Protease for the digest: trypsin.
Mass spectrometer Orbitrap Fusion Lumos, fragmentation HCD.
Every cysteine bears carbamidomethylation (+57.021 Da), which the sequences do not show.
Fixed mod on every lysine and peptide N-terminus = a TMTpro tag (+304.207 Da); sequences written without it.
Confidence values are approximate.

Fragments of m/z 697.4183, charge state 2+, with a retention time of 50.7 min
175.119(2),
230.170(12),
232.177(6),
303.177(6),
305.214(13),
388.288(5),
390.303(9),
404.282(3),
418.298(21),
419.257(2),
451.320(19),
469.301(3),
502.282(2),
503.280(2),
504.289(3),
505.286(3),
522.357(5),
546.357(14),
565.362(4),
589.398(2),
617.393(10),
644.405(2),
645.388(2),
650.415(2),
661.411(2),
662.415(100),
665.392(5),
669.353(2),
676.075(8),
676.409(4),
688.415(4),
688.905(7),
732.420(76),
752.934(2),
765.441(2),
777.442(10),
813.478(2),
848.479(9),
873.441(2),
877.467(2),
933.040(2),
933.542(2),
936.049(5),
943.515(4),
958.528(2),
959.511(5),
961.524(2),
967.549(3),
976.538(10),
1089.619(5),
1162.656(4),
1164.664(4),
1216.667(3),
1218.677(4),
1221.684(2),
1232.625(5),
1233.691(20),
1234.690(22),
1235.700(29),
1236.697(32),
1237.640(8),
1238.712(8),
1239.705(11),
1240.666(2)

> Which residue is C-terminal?
K, that is, lysine.

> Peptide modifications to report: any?
The answer is no.

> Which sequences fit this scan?
LQADPNK
P(correct): 0.99

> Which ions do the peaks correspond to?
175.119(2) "?",
230.170(12) "?",
232.177(6) "?",
303.177(6) "?",
305.214(13) "cleaved tag",
388.288(5) "?",
390.303(9) "a1",
404.282(3) "?",
418.298(21) "b1",
419.257(2) "?",
451.320(19) "y1",
469.301(3) "?",
502.282(2) "?",
503.280(2) "?",
504.289(3) "?",
505.286(3) "?",
522.357(5) "?",
546.357(14) "b2",
565.362(4) "y2",
589.398(2) "a3",
617.393(10) "b3",
644.405(2) "y3-H2O",
645.388(2) "y3-NH3",
650.415(2) "?",
661.411(2) "?",
662.415(100) "y3",
665.392(5) "?",
669.353(2) "?",
676.075(8) "?",
676.409(4) "?",
688.415(4) "precursor-H2O²⁺",
688.905(7) "precursor-NH3²⁺",
732.420(76) "b4",
752.934(2) "?",
765.441(2) "?",
777.442(10) "y4",
813.478(2) "?",
848.479(9) "y5",
873.441(2) "?",
877.467(2) "?",
933.040(2) "?",
933.542(2) "?",
936.049(5) "?",
943.515(4) "b6",
958.528(2) "y6-H2O",
959.511(5) "y6-NH3",
961.524(2) "?",
967.549(3) "?",
976.538(10) "y6",
1089.619(5) "?",
1162.656(4) "?",
1164.664(4) "?",
1216.667(3) "?",
1218.677(4) "?",
1221.684(2) "?",
1232.625(5) "?",
1233.691(20) "?",
1234.690(22) "?",
1235.700(29) "?",
1236.697(32) "?",
1237.640(8) "?",
1238.712(8) "?",
1239.705(11) "?",
1240.666(2) "?"

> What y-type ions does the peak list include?
y1, y2, y3, y4, y5 and y6.

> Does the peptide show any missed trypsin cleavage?
No missed cleavages.